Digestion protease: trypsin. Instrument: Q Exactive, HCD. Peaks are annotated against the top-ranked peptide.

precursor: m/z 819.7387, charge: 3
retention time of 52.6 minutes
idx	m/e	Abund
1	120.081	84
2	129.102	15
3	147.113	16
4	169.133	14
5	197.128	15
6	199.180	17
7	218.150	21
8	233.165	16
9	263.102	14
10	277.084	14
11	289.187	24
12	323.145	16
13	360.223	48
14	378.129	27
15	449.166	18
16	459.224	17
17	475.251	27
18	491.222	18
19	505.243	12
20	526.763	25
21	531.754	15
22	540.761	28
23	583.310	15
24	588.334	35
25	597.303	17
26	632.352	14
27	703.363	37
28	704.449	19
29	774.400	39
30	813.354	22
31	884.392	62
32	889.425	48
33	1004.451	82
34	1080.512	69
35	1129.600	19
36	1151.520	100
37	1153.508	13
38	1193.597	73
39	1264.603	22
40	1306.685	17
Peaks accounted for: 120.081 is immonium F; 129.102 is y1-H2O; 147.113 is y1; 169.133 is internal PV-CO; 197.128 is internal PV; 218.150 is y2; 263.102 is internal FD; 277.084 is internal M[Oxidation]E; 289.187 is y3; 323.145 is internal GGHA; 360.223 is y4; 378.129 is internal FDD; 449.166 is b4; 475.251 is y5; 491.222 is b10^2; 531.754 is b11-H2O^2; 540.761 is b11^2; 588.334 is y6; 597.303 is b12^2; 703.363 is y7; 774.400 is y8; 813.354 is b8; 884.392 is b9; 889.425 is y9; 1004.451 is y10; 1080.512 is b11; 1129.600 is b12-CH4SO; 1151.520 is y11; 1193.597 is b12; 1264.603 is y12; 1306.685 is b13
Match: ATM[Oxidation]ELGGHAPVLIFDDADLDAAAK
Certainty: 0.99
Also possible: none
Mods: oxidation on M3 | Theoretical neutral mass: 2456.1893 Da | Error: +2.0 ppm | Intensity explained: 88% | Backbone bonds with an ion: 17 of 23 | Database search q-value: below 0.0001 | Precursor neutral mass: 2456.194 Da | Residues whose order the peaks leave open: A1-E4, L5-H8